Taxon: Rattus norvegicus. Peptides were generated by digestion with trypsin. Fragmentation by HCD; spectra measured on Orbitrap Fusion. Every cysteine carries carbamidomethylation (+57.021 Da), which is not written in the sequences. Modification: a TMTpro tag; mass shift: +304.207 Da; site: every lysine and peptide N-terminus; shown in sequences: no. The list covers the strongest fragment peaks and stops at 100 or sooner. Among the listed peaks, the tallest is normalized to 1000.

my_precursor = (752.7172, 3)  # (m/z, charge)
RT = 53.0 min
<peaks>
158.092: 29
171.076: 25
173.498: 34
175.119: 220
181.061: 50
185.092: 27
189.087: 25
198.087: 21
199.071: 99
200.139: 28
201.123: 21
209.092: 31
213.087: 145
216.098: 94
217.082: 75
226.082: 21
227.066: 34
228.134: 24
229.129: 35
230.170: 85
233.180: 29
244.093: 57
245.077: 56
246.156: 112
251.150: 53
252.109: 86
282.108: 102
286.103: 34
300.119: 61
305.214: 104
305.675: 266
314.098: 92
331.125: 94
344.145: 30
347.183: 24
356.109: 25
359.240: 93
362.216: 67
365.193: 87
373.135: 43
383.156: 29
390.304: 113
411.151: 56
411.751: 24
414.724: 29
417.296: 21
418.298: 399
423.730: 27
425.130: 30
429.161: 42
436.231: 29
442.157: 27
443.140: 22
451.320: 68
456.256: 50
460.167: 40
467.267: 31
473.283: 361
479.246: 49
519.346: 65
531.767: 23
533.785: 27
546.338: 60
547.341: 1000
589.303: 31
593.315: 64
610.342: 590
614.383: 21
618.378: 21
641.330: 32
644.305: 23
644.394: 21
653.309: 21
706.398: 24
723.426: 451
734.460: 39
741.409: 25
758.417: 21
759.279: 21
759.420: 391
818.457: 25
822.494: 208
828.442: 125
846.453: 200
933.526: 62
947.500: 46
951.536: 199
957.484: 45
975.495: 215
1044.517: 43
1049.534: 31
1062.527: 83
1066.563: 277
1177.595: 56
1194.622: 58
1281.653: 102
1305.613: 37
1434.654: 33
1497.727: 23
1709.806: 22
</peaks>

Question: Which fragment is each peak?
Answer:
mz,ion
158.092,y1-NH3
175.119,y1
185.092,int(PD-CO)
189.087,int(SE-CO)
198.087,int(SQ-H2O)
199.071,int(SE-H2O)
200.139,int(NI-CO)
213.087,int(PD)
216.098,int(SQ)
217.082,int(SE)
227.066,int(DE-H2O)
228.134,int(NI)
229.129,y2-NH3
244.093,int(QD)
245.077,int(DE)
246.156,y2
251.150,int(IH)
252.109,int(HN)
282.108,int(PDS-H2O)
300.119,int(PDS)
305.214,cleaved tag
305.675,y5++
331.125,int(SQD)
344.145,int(DEV)
359.240,y3
362.216,y6++
365.193,int(IHN)
373.135,int(QDE)
390.304,a1
411.751,y7++
418.298,b1
429.161,int(EPDS)
436.231,int(HNIA)
456.256,y4-NH3
460.167,int(ESQD)
467.267,y8-H2O++
473.283,y4
519.346,a2
533.785,y9++
547.341,b2
589.303,y10-NH3++
593.315,y5-NH3
610.342,y5
641.330,y11++
644.394,b3
706.398,y6-NH3
723.426,y6
741.409,b4-H2O
759.420,b4
818.457,a5
822.494,y7
828.442,b5-H2O
846.453,b5
933.526,y8-H2O
947.500,a6
951.536,y8
957.484,b6-H2O
975.495,b6
1044.517,b7-H2O
1049.534,y9-NH3
1062.527,b7
1066.563,y9
1177.595,y10-NH3
1194.622,y10
1281.653,y11
1305.613,b9
1434.654,b10
1497.727,y13
1709.806,y15

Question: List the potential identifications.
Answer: IEPDSESQDEVIHNIAR - 0.99

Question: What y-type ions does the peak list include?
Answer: y1, y2, y3, y4, y5, y6, y7, y8, y9, y10, y11, y13 and y15.